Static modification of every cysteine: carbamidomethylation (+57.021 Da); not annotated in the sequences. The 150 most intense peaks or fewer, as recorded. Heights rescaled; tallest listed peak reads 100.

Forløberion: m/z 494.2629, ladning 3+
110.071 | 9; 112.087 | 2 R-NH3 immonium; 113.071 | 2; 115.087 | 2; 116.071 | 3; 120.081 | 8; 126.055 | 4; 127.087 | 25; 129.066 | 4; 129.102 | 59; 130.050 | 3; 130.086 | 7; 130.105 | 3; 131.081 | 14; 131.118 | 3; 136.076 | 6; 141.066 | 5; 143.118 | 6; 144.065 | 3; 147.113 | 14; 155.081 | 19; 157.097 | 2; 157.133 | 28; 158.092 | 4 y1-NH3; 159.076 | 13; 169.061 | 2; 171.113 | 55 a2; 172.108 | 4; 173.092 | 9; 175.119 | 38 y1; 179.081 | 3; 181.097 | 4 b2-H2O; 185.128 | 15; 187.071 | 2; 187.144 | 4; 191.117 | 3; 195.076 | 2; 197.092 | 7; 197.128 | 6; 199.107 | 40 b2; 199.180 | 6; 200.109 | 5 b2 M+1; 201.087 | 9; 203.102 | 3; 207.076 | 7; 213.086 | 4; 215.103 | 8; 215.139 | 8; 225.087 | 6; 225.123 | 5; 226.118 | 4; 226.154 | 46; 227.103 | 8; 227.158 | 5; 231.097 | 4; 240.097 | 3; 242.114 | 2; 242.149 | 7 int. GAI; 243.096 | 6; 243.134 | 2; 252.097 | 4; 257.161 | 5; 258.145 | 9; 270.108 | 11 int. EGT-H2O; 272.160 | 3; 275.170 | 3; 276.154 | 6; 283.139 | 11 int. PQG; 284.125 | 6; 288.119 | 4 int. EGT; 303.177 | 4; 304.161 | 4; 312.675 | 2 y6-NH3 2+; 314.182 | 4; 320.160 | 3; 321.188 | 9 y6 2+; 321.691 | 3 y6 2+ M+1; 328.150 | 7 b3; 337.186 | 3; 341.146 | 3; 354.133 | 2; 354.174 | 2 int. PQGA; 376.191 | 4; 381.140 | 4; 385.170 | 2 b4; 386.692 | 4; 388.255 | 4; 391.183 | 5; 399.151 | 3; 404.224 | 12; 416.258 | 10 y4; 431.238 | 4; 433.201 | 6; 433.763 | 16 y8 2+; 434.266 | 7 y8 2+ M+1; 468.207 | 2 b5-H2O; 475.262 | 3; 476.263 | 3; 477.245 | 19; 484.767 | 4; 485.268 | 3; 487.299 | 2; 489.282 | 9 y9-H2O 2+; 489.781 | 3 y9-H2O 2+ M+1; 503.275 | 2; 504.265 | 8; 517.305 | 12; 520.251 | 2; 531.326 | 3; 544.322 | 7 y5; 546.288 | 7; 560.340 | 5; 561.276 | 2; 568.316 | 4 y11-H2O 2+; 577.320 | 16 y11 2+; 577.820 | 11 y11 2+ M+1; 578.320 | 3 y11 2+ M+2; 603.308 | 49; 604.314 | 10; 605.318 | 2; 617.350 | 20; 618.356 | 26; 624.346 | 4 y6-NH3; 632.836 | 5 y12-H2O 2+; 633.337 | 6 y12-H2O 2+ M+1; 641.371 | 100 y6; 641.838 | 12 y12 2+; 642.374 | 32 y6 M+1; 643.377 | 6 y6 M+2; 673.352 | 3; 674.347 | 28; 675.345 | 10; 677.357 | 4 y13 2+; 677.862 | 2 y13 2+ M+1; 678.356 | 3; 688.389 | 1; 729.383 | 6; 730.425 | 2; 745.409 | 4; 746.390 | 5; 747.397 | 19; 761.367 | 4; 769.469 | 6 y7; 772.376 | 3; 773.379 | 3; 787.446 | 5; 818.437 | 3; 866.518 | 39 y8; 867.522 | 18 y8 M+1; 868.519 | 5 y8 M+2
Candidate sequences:
* [Delta:H(2)C(2)]-TAEGTEPKPQGAIR (prob. 85%)
* something unlisted (prob. 15%)
Modifications: an acetaldehyde adduct on the N-terminus | Calculated mass: 1479.7682 Da | Mass error: -0.9 ppm | Backbone bonds with an ion: 10 of 13 | Protein: Ankyrin-2 (Ank2, Q8C8R3) | Measured neutral mass: 1479.767 Da | Residues the ladder does not order: T5-E6, G11-I13

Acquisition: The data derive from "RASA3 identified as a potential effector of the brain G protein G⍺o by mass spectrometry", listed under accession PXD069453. The sample analysed here came from Mus musculus. Sample details: material: whole brain lysate immunoprecipitate; treatment: control IgG IP; extract: gel plug in-gel tryptic digest. Proteins were proteolysed with trypsin. The experiment used Q Exactive Plus as its mass spectrometer.